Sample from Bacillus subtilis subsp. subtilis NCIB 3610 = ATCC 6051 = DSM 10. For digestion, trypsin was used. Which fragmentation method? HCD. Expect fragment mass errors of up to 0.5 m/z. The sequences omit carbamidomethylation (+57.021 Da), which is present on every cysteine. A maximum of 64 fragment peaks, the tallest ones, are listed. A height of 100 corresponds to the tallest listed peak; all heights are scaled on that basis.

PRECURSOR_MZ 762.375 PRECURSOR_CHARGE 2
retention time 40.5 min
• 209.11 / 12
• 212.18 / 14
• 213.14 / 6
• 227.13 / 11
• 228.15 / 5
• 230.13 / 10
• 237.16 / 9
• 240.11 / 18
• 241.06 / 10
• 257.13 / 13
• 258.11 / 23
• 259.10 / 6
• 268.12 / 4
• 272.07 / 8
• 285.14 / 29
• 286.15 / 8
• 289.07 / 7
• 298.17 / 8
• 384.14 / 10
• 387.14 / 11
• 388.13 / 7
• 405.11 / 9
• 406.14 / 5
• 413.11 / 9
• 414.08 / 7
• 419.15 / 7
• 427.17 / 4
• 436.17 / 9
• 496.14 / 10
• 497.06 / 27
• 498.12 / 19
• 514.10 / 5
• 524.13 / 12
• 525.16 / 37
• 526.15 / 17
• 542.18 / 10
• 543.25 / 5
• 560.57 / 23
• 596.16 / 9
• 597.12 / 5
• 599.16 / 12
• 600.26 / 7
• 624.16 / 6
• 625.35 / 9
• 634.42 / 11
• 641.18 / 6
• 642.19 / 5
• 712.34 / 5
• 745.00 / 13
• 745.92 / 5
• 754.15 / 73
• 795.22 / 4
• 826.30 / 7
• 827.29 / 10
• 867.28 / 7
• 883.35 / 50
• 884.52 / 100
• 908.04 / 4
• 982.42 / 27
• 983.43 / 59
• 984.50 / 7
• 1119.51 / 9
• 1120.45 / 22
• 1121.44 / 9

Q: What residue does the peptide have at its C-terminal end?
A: R, that is, arginine.

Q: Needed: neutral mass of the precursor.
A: 1522.735 Da, the result of (m/z minus 1.00728) times 2.

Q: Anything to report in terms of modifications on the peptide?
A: No reportable modification.

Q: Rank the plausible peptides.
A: QEFHVGNLYFNR (almost certain)

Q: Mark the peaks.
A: {"754.15": "precursor-NH3^2", "883.35": "y(7)", "525.16": "b(4)-NH3", "982.42": "y(8)", "258.11": "b(2)", "240.11": "b(2)-H2O", "526.15": "b(4)-NH3 isotope", "524.13": "b(4)-H2O", "599.16": "y(4)", "387.14": "b(3)-H2O", "542.18": "b(4)", "230.13": "a(2)", "405.11": "b(3)", "436.17": "y(3)", "1119.51": "y(9)", "272.07": "y(2)-NH3", "419.15": "y(3)-NH3", "826.30": "y(6)", "289.07": "y(2)", "624.16": "b(5)-NH3", "641.18": "b(5)", "514.10": "a(4)", "712.34": "y(5)", "795.22": "b(7)-NH3"}

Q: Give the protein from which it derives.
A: 1-pyrroline-5-carboxylate dehydrogenase 2 (putC, P94391), residues 461 to 472.

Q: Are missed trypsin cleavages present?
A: Missed sites: 0.